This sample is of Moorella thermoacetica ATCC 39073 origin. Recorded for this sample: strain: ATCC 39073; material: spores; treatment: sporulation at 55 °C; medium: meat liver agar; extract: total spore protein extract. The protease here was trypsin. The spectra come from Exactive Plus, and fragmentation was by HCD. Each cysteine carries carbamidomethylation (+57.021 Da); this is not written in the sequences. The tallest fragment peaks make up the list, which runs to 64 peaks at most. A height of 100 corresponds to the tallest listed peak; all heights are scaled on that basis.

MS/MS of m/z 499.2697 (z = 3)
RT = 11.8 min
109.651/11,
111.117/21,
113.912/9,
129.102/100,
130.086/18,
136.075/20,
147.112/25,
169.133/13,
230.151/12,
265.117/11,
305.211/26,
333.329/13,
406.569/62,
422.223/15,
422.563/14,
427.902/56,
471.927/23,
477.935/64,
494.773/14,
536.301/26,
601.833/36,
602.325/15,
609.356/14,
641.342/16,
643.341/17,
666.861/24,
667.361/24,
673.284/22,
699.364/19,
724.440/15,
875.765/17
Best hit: VDKRKPVSEYM[+15.9949]K
Match confidence: strong
Mods: oxidation on M11
Error: +0.5 ppm
Share of listed intensity explained: 50%
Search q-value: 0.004
Precursor neutral mass: 1494.787 Da
Residues the ladder does not order: V1-D2, K3-P6, S8-Y10
Identified fragments: 129.102 (y1-H2O) | 130.086 (y1-NH3) | 136.075 (imm. Y) | 147.112 (y1) | 230.151 (y2-CH4SO) | 427.902 (y10+++) | 477.935 (prec-CH4SO+++) | 601.833 (b10++) | 641.342 (y10++) | 673.284 (y5) | 724.440 (b6)